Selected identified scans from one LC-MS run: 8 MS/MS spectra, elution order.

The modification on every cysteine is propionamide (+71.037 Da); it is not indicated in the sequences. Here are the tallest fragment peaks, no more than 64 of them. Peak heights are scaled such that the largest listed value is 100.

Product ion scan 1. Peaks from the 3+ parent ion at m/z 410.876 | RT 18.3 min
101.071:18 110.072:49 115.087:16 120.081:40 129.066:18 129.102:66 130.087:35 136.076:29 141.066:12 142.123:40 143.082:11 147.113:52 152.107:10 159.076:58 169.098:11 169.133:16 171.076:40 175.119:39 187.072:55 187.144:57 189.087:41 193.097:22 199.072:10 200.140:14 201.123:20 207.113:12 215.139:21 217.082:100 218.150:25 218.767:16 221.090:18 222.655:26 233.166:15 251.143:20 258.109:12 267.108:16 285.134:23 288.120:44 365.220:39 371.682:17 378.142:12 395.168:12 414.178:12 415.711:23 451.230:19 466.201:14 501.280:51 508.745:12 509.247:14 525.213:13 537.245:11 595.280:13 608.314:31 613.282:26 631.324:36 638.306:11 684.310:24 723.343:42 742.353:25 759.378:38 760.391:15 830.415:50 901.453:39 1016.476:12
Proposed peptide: ITDAAQEHFAK (firm)
Fragment annotation: imm(Q) (101.071); imm(H) (110.072); imm(F) (120.081); y1-H2O (129.102); y1-NH3 (130.087); y1 (147.113); a2 (187.144); y2-H2O (200.140); y2-NH3 (201.123); b2 (215.139); y2 (218.150); int(DAA) (258.109); int(TDA) (288.120); y3 (365.220); y6-NH3^2+ (371.682); int(QEH) (395.168); int(EHF) (414.178); y7^2+ (415.711); y8^2+ (451.230); int(AQEH) (466.201); y9^2+ (508.745); y9^2+ iso1 (509.247); y5 (631.324); y6-NH3 (742.353); y6 (759.378); y7 (830.415); y8 (901.453); y9 (1016.476)

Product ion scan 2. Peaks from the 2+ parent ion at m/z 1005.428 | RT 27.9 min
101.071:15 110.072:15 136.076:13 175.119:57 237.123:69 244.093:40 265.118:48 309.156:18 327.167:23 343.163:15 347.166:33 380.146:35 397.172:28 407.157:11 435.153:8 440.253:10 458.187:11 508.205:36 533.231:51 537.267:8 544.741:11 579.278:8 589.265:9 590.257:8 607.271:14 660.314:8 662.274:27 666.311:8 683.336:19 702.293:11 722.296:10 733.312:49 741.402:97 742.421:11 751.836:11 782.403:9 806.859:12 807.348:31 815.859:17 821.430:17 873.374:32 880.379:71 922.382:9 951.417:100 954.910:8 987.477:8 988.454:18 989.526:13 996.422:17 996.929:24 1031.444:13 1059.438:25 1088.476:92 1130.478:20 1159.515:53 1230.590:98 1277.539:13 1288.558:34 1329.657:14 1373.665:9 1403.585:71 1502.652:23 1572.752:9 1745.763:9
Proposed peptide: TYDQVDEAHAFAEGEGDR (firm)
Fragment annotation: imm(Q) (101.071); imm(H) (110.072); imm(Y) (136.076); y1 (175.119); a2 (237.123); int(DQ) (244.093); b2 (265.118); int(DQV) (343.163); y3 (347.166); b3 (380.146); int(YDQ) (407.157); int(DQVD) (458.187); b4 (508.205); y5 (533.231); y10^2+ (544.741); a5 (579.278); b5-H2O (589.265); b5 (607.271); y6 (662.274); y13^2+ (702.293); b6 (722.296); y7 (733.312); y14^2+ (751.836); y15-H2O^2+ (806.859); y15-NH3^2+ (807.348); y15^2+ (815.859); y16^2+ (873.374); y8 (880.379); b8 (922.382); y9 (951.417); y17^2+ (954.910); p-H2O^2+ (996.422); p-H2O^2+ iso1 (996.929); a9 (1031.444); b9 (1059.438); y10 (1088.476); b10 (1130.478); y11 (1159.515); b11 (1277.539); y12 (1288.558); y13 (1403.585); y14 (1502.652)

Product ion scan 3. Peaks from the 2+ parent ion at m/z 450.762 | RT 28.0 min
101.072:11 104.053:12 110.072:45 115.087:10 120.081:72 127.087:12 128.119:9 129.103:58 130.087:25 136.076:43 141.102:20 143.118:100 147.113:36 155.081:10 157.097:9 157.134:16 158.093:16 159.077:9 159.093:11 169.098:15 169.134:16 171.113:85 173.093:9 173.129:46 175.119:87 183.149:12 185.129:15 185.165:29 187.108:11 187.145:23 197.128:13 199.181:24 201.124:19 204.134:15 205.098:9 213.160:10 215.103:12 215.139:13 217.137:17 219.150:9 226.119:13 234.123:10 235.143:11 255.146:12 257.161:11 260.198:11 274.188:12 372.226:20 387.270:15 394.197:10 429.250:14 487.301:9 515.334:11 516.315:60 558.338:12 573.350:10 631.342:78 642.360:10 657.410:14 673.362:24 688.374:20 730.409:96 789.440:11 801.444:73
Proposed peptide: VAVDELVR (firm)
Fragment annotation: a2 (143.118); y1-NH3 (158.093); b2 (171.113); y1 (175.119); int(LV-CO) (185.165); int(VD-CO) (187.108); int(LV) (213.160); int(VD) (215.103); y2-NH3 (257.161); y2 (274.188); y3 (387.270); y4 (516.315); y5 (631.342); y6 (730.409); y7 (801.444)

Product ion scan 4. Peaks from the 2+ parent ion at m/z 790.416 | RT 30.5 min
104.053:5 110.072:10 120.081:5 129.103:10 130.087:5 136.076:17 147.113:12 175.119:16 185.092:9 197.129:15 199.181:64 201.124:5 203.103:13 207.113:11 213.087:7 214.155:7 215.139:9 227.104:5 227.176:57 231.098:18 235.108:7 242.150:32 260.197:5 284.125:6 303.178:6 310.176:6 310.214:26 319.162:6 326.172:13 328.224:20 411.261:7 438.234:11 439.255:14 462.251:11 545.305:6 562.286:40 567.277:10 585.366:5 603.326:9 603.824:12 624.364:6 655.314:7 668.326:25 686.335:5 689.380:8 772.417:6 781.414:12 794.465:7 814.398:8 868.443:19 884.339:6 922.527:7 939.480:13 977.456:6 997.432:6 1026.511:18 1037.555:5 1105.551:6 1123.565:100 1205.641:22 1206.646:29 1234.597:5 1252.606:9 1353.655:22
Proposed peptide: ILTEPSASLTEQYK (firm)
Fragment annotation: y1-H2O (129.103); y1-NH3 (130.087); imm(Y) (136.076); y1 (147.113); int(PS) (185.092); int(LT-H2O) (197.129); a2 (199.181); int(SL) (201.124); int(TE-CO) (203.103); int(TE-H2O) (213.087); int(LT) (215.139); int(EP) (227.104); b2 (227.176); int(TE) (231.098); y2 (310.176); b3-H2O (310.214); b3 (328.224); y3 (438.234); b4-H2O (439.255); y10^2+ (562.286); y4 (567.277); y5 (668.326); y6 (781.414); y7 (868.443); y8 (939.480); y9 (1026.511); y10-H2O (1105.551); y10 (1123.565); y11-H2O (1234.597); y11 (1252.606); y12 (1353.655)

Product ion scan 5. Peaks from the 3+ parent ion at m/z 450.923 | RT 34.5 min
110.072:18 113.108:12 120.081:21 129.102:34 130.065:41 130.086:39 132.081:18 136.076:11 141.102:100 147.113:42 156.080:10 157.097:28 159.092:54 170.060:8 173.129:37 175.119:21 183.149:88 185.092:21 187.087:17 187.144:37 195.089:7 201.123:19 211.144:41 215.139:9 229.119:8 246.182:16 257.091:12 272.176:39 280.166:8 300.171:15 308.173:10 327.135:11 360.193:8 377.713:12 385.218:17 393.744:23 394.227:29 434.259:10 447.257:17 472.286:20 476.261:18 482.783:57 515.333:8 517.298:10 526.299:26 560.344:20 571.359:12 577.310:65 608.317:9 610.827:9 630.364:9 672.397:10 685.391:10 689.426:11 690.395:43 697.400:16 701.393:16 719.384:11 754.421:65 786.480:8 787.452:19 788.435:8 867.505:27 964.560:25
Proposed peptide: IWSPIGHLNSVK (firm)
Fragment annotation: imm(H) (110.072); y1-H2O (129.102); y1-NH3 (130.086); y1 (147.113); imm(W) (159.092); y2 (246.182); a2 (272.176); b2 (300.171); int(IGH) (308.173); y7^2+ (377.713); y8^2+ (434.259); y4 (447.257); y9^2+ (482.783); y10-H2O^2+ (517.298); y10^2+ (526.299); y5 (560.344); y11-NH3^2+ (610.827); y6 (697.400); y7 (754.421); y8 (867.505); y9 (964.560)

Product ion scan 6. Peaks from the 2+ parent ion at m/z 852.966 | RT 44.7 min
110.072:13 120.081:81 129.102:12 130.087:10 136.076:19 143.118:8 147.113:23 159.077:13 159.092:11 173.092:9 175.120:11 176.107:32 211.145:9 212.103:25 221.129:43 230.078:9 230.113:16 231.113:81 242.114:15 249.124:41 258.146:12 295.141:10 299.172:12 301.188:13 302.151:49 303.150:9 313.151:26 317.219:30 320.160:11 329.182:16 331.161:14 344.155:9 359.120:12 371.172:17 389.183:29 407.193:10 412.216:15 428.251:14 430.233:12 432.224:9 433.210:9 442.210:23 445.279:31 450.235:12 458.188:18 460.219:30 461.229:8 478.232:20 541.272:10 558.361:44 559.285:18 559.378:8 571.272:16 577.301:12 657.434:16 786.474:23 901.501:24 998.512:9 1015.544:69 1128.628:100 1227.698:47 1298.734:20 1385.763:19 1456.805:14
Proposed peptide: FTASAVINDEVLQGIK (firm)
Fragment annotation: imm(F) (120.081); y1-H2O (129.102); y1-NH3 (130.087); y1 (147.113); int(AS) (159.077); int(TA) (173.092); int(ASA-H2O) (212.103); a2 (221.129); int(ND) (230.078); int(ASA) (230.113); b2-H2O (231.113); b2 (249.124); int(SAV) (258.146); int(LQG) (299.172); b3-H2O (302.151); y3 (317.219); b3 (320.160); int(ASAV) (329.182); int(TASA) (331.161); int(NDE) (359.120); b4-H2O (389.183); b4 (407.193); y4-NH3 (428.251); y4 (445.279); a5 (450.235); int(NDEV) (458.188); b5-H2O (460.219); b5 (478.232); y5 (558.361); b6-H2O (559.285); b6 (577.301); y6 (657.434); y7 (786.474); y8 (901.501); y9-NH3 (998.512); y9 (1015.544); y10 (1128.628); y11 (1227.698); y12 (1298.734); y13 (1385.763); y14 (1456.805)

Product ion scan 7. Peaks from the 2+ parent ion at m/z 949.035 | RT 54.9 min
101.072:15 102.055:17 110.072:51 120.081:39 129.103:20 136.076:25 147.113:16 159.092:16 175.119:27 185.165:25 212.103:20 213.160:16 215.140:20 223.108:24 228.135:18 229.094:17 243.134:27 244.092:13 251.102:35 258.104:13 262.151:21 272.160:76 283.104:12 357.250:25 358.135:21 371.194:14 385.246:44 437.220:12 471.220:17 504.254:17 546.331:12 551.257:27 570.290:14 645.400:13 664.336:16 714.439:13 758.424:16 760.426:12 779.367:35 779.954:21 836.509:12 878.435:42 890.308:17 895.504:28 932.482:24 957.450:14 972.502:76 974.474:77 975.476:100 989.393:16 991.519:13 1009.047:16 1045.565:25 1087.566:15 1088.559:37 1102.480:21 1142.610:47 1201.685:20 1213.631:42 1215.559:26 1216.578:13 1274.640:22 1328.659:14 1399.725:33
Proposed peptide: TGLIIWAGLPDDVQASLK (good)
Fragment annotation: imm(Q) (101.072); y1-H2O (129.103); y1 (147.113); imm(W) (159.092); b3 (272.160); a4 (357.250); b4 (385.246); y5 (546.331); y6 (645.400); y7 (760.426); y9 (972.502); y11 (1142.610); y12 (1213.631); y13 (1399.725)

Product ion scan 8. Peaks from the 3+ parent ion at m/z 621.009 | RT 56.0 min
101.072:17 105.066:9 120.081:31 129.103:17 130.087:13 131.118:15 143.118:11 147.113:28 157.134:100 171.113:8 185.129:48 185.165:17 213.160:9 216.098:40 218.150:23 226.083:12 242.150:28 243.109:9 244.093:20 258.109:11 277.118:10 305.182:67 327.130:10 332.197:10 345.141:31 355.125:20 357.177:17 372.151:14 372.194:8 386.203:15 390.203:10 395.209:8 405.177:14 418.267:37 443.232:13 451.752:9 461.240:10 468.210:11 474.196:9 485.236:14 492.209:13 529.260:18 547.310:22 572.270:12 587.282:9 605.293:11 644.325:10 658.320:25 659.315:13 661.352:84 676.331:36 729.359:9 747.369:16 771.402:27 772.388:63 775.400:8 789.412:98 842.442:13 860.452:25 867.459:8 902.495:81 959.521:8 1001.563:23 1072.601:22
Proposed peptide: ALSQEFLAVLQNELSAK (firm)
Fragment annotation: imm(Q) (101.072); imm(F) (120.081); y1-H2O (129.103); y1-NH3 (130.087); int(AV-CO) (143.118); y1 (147.113); a2 (157.134); int(AV) (171.113); b2 (185.129); int(VL-CO) (185.165); int(VL) (213.160); int(SQ) (216.098); y2 (218.150); int(NE-H2O) (226.083); int(LQ) (242.150); int(QN) (243.109); int(NE) (244.093); int(QE) (258.109); int(EF) (277.118); y3 (305.182); int(SQE-H2O) (327.130); int(FLA) (332.197); int(SQE) (345.141); int(NEL) (357.177); int(QNE) (372.151); int(EFL-H2O) (372.194); y7-H2O^2+ (386.203); int(EFL) (390.203); y7^2+ (395.209); int(QEF) (405.177); y4 (418.267); y8^2+ (451.752); int(EFLA) (461.240); int(LQNE) (485.236); int(SQEF) (492.209); b5 (529.260); y5 (547.310); y6-NH3 (644.325); b6-H2O (658.320); y6 (661.352); b6 (676.331); b7-H2O (771.402); b7-NH3 (772.388); b7 (789.412); b8-H2O (842.442); b8 (860.452); y8 (902.495); b9 (959.521); y9 (1001.563); b10 (1072.601)

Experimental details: Peptides were generated by digestion with trypsin. The mass spectrometer used for acquisition was Q Exactive.